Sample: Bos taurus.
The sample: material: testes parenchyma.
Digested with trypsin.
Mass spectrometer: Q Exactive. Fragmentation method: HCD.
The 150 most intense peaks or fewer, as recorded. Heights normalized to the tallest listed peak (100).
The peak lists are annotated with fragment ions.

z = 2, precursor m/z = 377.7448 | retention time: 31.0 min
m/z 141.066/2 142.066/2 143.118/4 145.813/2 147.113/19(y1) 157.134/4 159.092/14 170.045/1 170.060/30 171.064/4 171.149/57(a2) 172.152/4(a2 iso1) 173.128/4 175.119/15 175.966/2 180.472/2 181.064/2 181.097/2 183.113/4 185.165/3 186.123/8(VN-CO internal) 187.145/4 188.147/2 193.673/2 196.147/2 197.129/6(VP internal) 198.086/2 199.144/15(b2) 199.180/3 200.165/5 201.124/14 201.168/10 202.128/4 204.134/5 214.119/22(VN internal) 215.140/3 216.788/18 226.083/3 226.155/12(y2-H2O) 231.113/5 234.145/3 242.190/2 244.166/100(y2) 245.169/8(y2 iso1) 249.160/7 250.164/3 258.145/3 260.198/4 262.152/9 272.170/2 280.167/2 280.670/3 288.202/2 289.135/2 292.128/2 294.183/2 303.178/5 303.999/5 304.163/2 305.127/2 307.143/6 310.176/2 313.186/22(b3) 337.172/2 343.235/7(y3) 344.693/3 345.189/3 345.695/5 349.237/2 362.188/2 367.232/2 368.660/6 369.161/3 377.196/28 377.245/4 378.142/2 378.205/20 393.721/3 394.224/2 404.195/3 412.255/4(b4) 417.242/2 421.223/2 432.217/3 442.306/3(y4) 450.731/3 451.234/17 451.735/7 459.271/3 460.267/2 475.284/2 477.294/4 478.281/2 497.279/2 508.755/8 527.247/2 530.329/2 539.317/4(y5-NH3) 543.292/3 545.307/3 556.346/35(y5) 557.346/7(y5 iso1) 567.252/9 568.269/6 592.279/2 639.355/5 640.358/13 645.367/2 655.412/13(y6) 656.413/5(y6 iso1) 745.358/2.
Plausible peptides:
  VVNVVPK 0.99
Formula: C35H63N9O9 | Calculated mass: 753.4749 Da | Explained intensity: 44% | Backbone bonds with an ion: 6 of 6 | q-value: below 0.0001 | Source protein: Periphilin 1 (PPHLN1, F6Q6Z7) | Neutral mass: 753.475 Da | Order not shown by the fragments: none